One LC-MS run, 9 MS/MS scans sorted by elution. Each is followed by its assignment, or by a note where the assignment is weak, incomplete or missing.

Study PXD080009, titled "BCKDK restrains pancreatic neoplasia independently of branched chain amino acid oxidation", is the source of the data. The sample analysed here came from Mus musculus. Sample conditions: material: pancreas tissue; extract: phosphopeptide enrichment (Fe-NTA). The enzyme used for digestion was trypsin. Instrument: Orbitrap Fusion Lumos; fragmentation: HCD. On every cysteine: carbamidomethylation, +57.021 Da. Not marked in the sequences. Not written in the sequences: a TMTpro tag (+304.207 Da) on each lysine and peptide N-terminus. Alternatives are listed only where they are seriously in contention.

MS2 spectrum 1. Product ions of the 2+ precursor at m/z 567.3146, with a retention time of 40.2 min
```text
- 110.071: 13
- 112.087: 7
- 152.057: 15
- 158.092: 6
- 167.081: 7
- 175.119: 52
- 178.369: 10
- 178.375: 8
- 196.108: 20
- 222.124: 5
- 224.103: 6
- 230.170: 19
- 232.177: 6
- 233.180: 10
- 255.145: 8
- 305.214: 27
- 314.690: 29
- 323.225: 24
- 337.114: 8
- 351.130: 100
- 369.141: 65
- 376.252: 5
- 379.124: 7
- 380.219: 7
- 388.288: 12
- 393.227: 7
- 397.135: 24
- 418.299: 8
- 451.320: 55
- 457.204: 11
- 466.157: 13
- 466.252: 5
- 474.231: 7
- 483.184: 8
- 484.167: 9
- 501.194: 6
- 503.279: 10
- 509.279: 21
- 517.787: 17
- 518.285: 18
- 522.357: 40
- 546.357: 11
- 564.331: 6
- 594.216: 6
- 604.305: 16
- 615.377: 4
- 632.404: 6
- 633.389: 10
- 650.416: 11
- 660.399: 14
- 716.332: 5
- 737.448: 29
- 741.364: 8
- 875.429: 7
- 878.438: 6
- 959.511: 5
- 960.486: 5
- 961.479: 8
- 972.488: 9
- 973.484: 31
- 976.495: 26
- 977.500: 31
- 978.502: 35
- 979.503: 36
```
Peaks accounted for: immonium R-NH3 at 112.087 | y1-NH3 at 158.092 | y1 at 175.119 | tag ion at 305.214 | b1 at 418.299 | y4-NH3 at 457.204 | y4 at 474.231 | b2 at 546.357 | a3 at 632.404 | b3 at 660.399 | y6 at 716.332 | b6 at 959.511
Match: LQNPSDR
ID confidence: fairly high
Mods: only the fixed ones | Mass error: -1.3 ppm | Matched intensity: 15% | Residues whose order the peaks leave open: P4-D6

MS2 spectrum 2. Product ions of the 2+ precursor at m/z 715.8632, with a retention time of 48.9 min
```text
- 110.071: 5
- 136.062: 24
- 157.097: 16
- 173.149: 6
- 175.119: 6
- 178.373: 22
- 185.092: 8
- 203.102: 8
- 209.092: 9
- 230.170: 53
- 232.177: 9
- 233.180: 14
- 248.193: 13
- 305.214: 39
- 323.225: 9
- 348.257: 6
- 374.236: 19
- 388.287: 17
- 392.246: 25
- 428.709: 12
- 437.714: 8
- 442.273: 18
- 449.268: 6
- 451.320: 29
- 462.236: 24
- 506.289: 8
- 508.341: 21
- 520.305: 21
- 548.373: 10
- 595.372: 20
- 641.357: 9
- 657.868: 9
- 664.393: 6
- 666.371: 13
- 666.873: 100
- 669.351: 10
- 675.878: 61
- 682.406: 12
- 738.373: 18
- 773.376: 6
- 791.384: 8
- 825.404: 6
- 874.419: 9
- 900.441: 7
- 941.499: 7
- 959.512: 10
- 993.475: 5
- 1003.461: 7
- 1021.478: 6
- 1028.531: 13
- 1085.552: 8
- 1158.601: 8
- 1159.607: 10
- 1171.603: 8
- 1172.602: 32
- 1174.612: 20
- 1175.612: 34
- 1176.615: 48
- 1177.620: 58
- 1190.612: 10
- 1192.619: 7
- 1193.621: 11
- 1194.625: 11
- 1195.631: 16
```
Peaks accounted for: tag ion at 305.214 | b1 at 392.246 | b2 at 449.268 | y1 at 451.320 | b3 at 506.289 | y2 at 508.341 | y3 at 595.372 | a4 at 641.357 | y4-H3PO4 at 664.393 | p-H3PO4^2 at 666.873 | b4 at 669.351 | b5-H3PO4 at 738.373 | b6-H3PO4 at 825.404 | y7-H3PO4 at 941.499
Match: SGGYS(ph)SGK
ID confidence: high
Mods: phosphorylation on S5 | Mass error: +1.3 ppm | Matched intensity: 28% | Residues whose order the peaks leave open: none

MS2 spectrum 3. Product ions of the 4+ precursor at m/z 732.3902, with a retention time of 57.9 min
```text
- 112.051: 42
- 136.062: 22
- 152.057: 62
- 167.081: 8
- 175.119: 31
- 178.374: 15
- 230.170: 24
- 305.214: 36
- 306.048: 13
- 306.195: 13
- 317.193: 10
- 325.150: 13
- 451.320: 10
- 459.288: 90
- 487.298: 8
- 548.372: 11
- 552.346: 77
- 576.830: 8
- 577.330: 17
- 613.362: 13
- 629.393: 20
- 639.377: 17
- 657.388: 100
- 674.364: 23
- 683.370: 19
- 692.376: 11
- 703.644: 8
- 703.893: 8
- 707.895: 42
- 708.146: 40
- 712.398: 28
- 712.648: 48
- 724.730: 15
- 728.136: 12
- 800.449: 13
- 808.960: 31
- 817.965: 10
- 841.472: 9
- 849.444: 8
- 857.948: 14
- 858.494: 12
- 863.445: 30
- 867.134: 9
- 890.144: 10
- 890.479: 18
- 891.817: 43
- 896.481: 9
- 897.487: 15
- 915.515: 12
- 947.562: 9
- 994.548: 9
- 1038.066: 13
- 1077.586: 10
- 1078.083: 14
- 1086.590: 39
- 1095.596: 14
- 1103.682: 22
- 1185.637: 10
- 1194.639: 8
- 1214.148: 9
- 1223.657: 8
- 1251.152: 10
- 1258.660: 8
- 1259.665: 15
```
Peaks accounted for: y1 at 175.119 | tag ion at 305.214 | y3 at 317.193 | b2 at 459.288 | y5 at 487.298 | y8^2 at 552.346 | a4 at 629.393 | b4-H2O at 639.377 | b4 at 657.388 | p-H3PO4^4 at 707.895 | p-H3PO4^4 iso1 at 708.146 | p-NH3^4 at 728.136 | y14-H3PO4^2 at 808.960 | b6 at 841.472 | y14-NH3^2 at 849.444 | y14^2 at 857.948 | y15-H3PO4^2 at 858.494 | b16-H3PO4^2 at 863.445 | y16-H3PO4^2 at 915.515 | y18-H3PO4^2 at 994.548 | y19-H3PO4^2 at 1038.066 | y20-H3PO4^2 at 1086.590 | y8 at 1103.682 | y22-H3PO4^2 at 1185.637 | b10-H2O at 1194.639 | y23-H3PO4^2 at 1214.148
Match: PGPTPSGTNVGSSGRS(ph)PSKAVAAR
ID confidence: fairly high
Mods: phosphorylation on S16 | Mass error: -0.1 ppm | Matched intensity: 52% | Residues whose order the peaks leave open: P1-G2, P3-T4, P5-S6, G7-V10, G11-S16, P17-K19, A20-V21

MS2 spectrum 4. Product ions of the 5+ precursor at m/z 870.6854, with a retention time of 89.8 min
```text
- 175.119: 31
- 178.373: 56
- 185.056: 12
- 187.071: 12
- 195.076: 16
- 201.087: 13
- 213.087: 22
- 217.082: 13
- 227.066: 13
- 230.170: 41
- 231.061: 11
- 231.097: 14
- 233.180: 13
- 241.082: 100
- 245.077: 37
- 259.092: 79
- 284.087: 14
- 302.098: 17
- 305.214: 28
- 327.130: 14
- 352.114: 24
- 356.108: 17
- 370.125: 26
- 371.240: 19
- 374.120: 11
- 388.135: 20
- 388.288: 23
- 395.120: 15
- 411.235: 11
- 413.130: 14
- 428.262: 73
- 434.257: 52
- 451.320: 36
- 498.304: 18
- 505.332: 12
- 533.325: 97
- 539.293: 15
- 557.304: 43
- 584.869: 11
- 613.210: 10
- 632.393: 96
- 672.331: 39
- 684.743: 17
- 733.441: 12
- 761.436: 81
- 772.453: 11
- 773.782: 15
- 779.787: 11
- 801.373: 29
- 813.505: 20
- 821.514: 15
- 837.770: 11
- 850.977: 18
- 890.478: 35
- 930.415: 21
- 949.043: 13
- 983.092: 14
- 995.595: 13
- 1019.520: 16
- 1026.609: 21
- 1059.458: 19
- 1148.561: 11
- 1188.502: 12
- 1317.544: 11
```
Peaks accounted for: tag ion at 305.214 | b1 at 434.257 | y1 at 451.320 | b3^2 at 498.304 | b10^3 at 684.743 | b6^2 at 813.505 | b9^2 at 983.092 | b3 at 995.595 | b10^2 at 1026.609
Match: EKEPTKPLESPTS(ph)PVSNETTSSFKK
ID confidence: low
Competing matches: EKEPTKPLESPTSPVS(ph)NETTSSFKK (very low); EKEPTKPLES(ph)PTSPVSNETTSSFKK (very low); EKEPTKPLESPT(ph)SPVSNETTSSFKK (very low)

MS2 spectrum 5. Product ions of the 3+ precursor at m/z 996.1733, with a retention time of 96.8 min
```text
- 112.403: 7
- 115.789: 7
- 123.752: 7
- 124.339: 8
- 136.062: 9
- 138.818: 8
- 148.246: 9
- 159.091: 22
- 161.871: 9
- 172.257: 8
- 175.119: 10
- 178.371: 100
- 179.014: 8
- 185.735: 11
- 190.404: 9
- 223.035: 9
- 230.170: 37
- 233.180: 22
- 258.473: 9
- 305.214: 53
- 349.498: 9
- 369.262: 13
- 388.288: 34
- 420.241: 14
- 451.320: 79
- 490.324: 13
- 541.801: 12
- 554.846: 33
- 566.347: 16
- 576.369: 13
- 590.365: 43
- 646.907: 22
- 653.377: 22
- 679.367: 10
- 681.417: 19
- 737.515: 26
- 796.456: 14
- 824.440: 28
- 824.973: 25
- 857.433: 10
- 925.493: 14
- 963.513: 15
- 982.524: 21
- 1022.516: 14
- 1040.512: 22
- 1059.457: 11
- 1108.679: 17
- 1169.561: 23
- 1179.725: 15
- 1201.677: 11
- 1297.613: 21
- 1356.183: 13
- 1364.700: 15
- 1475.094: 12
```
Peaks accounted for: tag ion at 305.214 | b1^2 at 369.262 | y1 at 451.320 | b3^2 at 490.324 | b4^2 at 554.846 | y2 at 566.347 | b5^2 at 590.365 | b6^2 at 646.907 | y3 at 653.377 | b7-H3PO4^2 at 681.417 | b1 at 737.515 | b9-H3PO4^2 at 796.456 | y5 at 824.440 | b10-H3PO4^2 at 824.973 | y6 at 925.493 | p-H3PO4^3 at 963.513 | b13-H3PO4^2 at 982.524 | y7-H2O at 1022.516 | y7 at 1040.512 | b4 at 1108.679 | y8 at 1169.561 | b5 at 1179.725 | y10 at 1297.613
Match: KLEEALS(ph)TEGAEDTGNSDK
ID confidence: fairly high
Mods: phosphorylation on S7 | Mass error: -0.7 ppm | Matched intensity: 54% | Residues whose order the peaks leave open: L2-E3, S7-E9, G10-A11, G15-N16

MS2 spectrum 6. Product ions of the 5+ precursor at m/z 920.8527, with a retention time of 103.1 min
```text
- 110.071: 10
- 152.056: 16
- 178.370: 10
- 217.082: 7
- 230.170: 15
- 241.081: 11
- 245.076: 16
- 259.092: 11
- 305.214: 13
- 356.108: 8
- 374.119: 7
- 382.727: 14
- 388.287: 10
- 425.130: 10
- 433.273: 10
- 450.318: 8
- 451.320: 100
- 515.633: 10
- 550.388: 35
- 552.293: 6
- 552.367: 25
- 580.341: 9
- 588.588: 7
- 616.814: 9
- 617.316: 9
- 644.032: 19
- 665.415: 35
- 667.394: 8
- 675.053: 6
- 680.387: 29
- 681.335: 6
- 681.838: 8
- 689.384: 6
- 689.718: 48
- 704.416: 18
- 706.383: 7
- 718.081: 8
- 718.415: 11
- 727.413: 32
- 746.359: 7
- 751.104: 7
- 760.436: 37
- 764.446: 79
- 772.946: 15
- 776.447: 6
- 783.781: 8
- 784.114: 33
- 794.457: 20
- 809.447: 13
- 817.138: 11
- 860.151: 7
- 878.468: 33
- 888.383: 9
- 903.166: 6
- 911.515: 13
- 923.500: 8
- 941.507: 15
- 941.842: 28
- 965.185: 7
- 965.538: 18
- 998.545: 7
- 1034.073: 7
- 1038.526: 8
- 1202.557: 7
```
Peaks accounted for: immonium H at 110.071 | internal ED-CO at 217.082 | internal EE-H2O at 241.081 | internal ED at 245.076 | internal EE at 259.092 | tag ion at 305.214 | internal EED-H2O at 356.108 | internal EED at 374.119 | y1 at 451.320 | b9^3 at 515.633 | y2 at 550.388 | b13^3 at 644.032 | y3 at 665.415 | b14^3 at 689.718 | b8^2 at 704.416 | b15^3 at 727.413 | b16^3 at 760.436 | b9^2 at 772.946 | y4-H2O at 776.447 | b17^3 at 784.114 | y4 at 794.457 | b18^3 at 817.138 | b19^3 at 860.151 | b20^3 at 903.166 | y5 at 923.500 | b21^3 at 941.507 | b21^3 iso1 at 941.842 | b22^3 at 965.185 | b13^2 at 965.538 | b14^2 at 1034.073 | y6 at 1038.526
Match: LKCGSGPVHISGQHLVAVEEDAES(ph)EDEDEEDVK
ID confidence: fairly high
Mods: phosphorylation on S24 | Mass error: +2.7 ppm | Matched intensity: 58% | Residues whose order the peaks leave open: L1-V8, I10-Q13, E23-E27

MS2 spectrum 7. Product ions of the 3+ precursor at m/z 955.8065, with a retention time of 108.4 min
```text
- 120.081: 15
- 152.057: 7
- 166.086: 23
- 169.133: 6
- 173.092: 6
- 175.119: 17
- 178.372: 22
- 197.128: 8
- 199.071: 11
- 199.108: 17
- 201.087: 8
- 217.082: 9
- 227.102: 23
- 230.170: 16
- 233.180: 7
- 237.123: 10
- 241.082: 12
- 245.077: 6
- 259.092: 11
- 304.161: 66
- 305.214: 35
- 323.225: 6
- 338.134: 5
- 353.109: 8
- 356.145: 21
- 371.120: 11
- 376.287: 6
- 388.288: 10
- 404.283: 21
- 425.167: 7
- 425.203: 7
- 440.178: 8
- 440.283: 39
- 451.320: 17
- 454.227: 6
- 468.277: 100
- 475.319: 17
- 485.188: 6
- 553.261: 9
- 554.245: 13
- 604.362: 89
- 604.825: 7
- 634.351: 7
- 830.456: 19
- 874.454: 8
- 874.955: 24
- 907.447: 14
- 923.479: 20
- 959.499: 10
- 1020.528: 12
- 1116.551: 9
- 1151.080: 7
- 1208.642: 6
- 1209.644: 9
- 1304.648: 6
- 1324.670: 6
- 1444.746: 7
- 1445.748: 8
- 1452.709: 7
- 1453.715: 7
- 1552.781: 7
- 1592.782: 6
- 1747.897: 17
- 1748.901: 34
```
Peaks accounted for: y1 at 175.119 | y2 at 304.161 | tag ion at 305.214 | a1 at 440.283 | b1 at 468.277 | y7^2 at 604.825 | b3-H3PO4 at 634.351 | y12^2 at 874.454 | b6-H3PO4 at 907.447 | b7-H3PO4 at 1020.528 | y7 at 1208.642 | y7 iso1 at 1209.644 | y9 at 1452.709 | y9 iso1 at 1453.715 | y12 at 1747.897 | y12 iso1 at 1748.901
Match: YPS(ph)GSEIPVVEDEEKVDER
ID confidence: low
Competing matches: YPSGS(ph)EIPVVEDEEKVDER (low)

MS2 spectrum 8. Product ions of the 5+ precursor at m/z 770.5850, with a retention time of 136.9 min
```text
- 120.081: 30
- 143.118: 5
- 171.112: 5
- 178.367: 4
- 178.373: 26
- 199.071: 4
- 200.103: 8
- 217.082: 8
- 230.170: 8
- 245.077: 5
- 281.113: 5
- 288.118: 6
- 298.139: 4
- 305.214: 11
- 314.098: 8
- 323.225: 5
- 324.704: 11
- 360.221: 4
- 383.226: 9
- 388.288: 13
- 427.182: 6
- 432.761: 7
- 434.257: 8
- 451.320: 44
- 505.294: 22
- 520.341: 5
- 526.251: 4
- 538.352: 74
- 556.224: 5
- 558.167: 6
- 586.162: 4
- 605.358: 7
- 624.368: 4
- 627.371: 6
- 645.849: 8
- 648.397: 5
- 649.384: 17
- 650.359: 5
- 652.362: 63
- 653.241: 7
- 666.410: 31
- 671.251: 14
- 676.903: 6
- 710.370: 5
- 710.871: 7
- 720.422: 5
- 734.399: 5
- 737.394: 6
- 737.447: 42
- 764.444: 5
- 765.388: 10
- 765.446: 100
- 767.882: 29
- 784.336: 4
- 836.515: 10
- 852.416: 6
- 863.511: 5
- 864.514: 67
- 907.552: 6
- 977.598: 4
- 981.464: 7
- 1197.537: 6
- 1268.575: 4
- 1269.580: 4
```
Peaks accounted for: immonium F at 120.081 | internal AV-CO at 143.118 | internal AV at 171.112 | internal ES-H2O at 199.071 | internal AQ at 200.103 | internal ES at 217.082 | internal DE at 245.077 | internal SEA at 288.118 | tag ion at 305.214 | y3-H2O^2 at 324.704 | y4-H2O^2 at 360.221 | b1 at 434.257 | y1 at 451.320 | b2 at 505.294 | y2-H2O at 520.341 | y2 at 538.352 | internal GKD at 605.358 | a3 at 624.368 | y3-H2O at 648.397 | y3-NH3 at 649.384 | internal CGK at 650.359 | b3 at 652.362 | y3 at 666.410 | y4-NH3 at 720.422 | internal GKDE at 734.399 | internal SCGK at 737.394 | y4 at 737.447 | internal CGKD at 765.388 | b4 at 765.446 | y5 at 836.515 | b5 at 864.514 | y6 at 907.552 | b6 at 977.598
Match: EAFLVLS(ph)DEEDLSCGKDESEAVAQSK
ID confidence: fairly high
Mods: phosphorylation on S7 | Mass error: -0.3 ppm | Matched intensity: 73% | Residues whose order the peaks leave open: S7-E20

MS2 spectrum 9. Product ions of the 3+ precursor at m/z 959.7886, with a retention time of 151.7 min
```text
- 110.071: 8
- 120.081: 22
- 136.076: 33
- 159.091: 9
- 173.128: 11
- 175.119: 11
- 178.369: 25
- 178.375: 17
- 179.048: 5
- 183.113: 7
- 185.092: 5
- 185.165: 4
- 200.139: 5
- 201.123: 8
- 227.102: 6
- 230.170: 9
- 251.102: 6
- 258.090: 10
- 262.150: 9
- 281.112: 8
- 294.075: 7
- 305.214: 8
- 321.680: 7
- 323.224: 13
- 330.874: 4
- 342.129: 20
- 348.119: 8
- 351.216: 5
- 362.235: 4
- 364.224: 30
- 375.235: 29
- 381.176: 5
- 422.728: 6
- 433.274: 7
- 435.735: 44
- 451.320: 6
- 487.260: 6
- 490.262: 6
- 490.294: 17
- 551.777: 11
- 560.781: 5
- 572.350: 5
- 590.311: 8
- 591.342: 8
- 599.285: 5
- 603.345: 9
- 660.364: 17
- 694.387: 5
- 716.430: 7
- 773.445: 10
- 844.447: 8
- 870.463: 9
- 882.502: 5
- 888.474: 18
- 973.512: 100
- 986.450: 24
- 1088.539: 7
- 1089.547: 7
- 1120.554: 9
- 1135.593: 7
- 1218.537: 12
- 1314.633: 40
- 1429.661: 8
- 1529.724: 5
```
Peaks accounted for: immonium Y at 136.076 | internal SL-CO at 173.128 | y1 at 175.119 | internal SL-H2O at 183.113 | internal SL at 201.123 | internal PE at 227.102 | internal YS at 251.102 | internal PC at 258.090 | y2 at 262.150 | tag ion at 305.214 | internal DPE at 342.129 | b1 at 362.235 | y3 at 375.235 | b2 at 433.274 | y8^2 at 487.260 | y4 at 490.262 | b3 at 490.294 | b4 at 591.342 | internal PCILD at 599.285 | y5 at 603.345 | b5-H3PO4 at 660.364 | y6 at 716.430 | b6-H3PO4 at 773.445 | b7-H3PO4 at 888.474 | y8 at 973.512 | b7 at 986.450 | y9 at 1088.539 | y9 iso1 at 1089.547 | b9-H2O at 1218.537 | y11 at 1314.633 | y12 at 1429.661
Match: GAGTS(ph)LDYSLVDPEDPCILDISR
ID confidence: high
Mods: phosphorylation on S5 | Mass error: -1.2 ppm | Matched intensity: 59% | Residues whose order the peaks leave open: S5-D7, Y8-V11, P13-E14, P16-C17